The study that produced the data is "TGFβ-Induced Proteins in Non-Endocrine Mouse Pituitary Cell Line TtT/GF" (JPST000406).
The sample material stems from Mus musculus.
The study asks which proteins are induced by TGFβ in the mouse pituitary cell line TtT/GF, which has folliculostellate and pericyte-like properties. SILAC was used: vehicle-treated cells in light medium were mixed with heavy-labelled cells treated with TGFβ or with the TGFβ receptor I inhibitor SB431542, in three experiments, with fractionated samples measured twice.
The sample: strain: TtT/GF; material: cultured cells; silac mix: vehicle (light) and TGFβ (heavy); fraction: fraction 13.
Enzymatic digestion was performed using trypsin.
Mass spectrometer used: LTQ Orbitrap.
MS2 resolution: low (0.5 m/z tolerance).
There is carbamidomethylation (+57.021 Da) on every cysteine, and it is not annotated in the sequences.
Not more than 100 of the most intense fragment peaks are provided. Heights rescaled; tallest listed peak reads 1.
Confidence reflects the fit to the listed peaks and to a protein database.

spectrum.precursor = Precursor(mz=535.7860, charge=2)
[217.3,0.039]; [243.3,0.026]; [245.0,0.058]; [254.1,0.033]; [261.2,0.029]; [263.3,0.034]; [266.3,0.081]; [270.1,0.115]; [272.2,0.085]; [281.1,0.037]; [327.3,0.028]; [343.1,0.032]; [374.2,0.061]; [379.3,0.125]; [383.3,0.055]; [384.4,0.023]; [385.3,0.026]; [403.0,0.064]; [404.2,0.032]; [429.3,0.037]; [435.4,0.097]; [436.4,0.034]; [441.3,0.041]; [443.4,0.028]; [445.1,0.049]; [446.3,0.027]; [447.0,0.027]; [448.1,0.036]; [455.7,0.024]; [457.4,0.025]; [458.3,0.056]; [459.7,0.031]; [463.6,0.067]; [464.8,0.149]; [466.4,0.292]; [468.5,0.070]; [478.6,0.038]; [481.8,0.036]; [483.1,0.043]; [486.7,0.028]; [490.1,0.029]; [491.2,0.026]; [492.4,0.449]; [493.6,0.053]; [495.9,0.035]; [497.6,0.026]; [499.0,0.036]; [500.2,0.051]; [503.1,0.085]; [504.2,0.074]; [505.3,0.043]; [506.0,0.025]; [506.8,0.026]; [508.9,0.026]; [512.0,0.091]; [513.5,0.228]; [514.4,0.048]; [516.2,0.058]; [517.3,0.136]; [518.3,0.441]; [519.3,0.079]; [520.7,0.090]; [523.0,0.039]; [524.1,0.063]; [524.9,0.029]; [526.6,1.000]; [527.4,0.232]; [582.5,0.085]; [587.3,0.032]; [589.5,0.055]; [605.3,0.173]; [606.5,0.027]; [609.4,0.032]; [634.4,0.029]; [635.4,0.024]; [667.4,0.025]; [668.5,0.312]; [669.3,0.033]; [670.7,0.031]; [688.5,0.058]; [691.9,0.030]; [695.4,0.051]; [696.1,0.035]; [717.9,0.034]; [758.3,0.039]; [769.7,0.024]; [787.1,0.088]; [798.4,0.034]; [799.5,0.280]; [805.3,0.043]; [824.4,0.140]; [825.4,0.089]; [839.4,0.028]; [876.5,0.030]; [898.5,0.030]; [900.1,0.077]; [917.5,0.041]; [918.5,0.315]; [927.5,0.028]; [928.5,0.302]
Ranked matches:
1. AAEMMASLLK[Label:13C(6)] (near certain)
Calculated mass: 1069.5607 Da
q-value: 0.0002
Protein: Kinesin-1 heavy chain (Kif5b, Q61768)
Protein's organism: Mus musculus
Order not shown by the fragments: M5-A6
Matched peaks: 254.1 b3-H2O, 266.3 y2, 272.2 b3, 379.3 y3, 385.3 b4-H2O, 464.8 y8++, 466.4 y4, 516.2 b5-H2O, 526.6 prec-H2O++, 587.3 b6-H2O, 605.3 b6, 668.5 y6, 669.3 y6 M+1, 799.5 y7, 805.3 b8, 918.5 b9, 928.5 y8